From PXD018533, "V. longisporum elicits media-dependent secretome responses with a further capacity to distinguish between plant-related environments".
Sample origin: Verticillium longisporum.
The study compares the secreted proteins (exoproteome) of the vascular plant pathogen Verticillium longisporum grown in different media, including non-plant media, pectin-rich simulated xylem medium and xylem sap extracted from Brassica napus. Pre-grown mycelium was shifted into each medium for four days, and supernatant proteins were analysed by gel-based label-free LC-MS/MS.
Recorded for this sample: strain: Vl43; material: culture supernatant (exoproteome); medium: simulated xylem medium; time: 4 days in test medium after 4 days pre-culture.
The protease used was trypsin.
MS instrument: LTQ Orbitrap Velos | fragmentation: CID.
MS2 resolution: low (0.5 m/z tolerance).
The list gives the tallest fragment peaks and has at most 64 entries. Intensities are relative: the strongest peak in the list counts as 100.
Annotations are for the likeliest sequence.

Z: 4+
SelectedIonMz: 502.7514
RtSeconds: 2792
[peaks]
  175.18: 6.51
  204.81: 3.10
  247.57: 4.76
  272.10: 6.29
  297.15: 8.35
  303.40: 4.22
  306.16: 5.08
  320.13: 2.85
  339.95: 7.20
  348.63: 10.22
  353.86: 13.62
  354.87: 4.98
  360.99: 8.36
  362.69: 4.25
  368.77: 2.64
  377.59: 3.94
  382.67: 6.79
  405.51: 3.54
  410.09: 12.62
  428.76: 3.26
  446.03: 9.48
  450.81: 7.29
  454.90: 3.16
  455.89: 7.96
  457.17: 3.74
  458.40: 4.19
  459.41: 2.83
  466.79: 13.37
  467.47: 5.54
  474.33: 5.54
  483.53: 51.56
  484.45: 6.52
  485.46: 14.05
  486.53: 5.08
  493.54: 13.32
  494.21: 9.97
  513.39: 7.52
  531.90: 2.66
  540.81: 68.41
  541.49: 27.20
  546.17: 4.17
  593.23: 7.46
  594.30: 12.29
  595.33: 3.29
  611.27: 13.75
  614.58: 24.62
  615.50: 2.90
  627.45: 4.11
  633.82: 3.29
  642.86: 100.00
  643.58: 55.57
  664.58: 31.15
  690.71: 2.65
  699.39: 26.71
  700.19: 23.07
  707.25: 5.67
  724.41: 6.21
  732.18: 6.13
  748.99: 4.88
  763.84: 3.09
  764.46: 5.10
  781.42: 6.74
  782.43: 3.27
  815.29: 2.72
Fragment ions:
175.18 → y1 +R
483.53 → y8++
540.81 → y9++ +D
360.99 → y9+++
614.58 → y10++ +F
410.09 → y10+++
642.86 → y11++ +G
699.39 → y12++ +L
466.79 → y12+++
748.99 → y13++ +V
611.27 → b5
724.41 → b6 +L
781.42 → b7 +G
494.21 → b4-H2O
593.23 → b5-H2O
594.30 → b5-NH3
595.33 → b5-NH3 M+1
782.43 → b7 M+1
Possible sequences:
- QMHDVLGFDGVRPAYFR (99%)
Formula: C91H134N26O24S
Theoretical neutral mass: 2006.9785 Da
Error: -1.0 ppm
Matched intensity: 51%
Bond coverage: 7 of 16
Observed mass: 2006.976 Da